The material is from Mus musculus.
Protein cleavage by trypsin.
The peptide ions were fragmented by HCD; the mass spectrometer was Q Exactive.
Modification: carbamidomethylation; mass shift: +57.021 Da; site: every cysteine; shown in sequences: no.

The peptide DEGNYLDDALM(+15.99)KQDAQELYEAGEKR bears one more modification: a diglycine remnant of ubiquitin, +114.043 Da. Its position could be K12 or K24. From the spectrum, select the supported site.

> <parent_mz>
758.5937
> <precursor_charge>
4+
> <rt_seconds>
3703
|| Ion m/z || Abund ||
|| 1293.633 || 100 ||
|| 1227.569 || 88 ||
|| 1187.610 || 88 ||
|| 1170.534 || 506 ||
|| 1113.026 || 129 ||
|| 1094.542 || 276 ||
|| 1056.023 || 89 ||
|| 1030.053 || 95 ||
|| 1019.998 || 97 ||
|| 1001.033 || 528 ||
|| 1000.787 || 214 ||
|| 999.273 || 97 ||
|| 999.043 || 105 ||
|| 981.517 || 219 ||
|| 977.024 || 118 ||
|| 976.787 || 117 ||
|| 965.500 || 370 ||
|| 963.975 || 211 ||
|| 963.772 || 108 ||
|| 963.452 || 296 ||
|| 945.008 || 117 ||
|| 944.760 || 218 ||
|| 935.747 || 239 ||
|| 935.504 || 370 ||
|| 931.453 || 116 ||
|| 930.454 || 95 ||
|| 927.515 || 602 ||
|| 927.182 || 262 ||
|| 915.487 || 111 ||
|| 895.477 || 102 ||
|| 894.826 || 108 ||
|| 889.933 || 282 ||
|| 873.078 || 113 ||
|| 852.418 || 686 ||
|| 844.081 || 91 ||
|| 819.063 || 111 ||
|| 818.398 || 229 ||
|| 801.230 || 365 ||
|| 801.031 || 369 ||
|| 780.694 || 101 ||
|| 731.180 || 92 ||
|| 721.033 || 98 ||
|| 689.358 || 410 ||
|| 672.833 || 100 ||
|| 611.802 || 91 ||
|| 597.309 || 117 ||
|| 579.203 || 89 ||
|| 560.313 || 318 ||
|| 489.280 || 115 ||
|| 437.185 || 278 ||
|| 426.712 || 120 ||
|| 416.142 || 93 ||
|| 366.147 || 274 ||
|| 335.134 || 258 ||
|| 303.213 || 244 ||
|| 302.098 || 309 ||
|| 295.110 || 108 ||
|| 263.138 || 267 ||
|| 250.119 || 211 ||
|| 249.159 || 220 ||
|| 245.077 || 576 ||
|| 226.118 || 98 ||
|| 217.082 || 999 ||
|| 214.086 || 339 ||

Take y6 at 689.358, y7 at 852.418 and y8 at 965.500: this evidence fits K12 and not K24. The residue carrying it is K12: DEGNYLDDALM(+15.99)K(+114.04)QDAQELYEAGEKR.

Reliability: 99%
Fragment assignments:
| m/z | ion |
|---|---|
| 303.213 | y2 |
| 489.280 | y4 |
| 560.313 | y5 |
| 689.358 | y6 |
| 852.418 | y7 |
| 426.712 | y7++ |
| 965.500 | y8 |
| 1094.542 | y9 |
| 611.802 | y10++ |
| 1293.633 | y11 |
| 889.933 | y14++ |
| 963.452 | y15++ |
| 1019.998 | y16++ |
| 1113.026 | y18++ |
| 1170.534 | y19++ |
| 780.694 | y19+++ |
| 818.398 | y20+++ |
| 245.077 | b2 |
| 302.098 | b3 |
| 416.142 | b4 |
| 579.203 | b5 |
| 931.453 | y15-CH4SO++ |
| 217.082 | a2 |
| 335.134 | int GNY |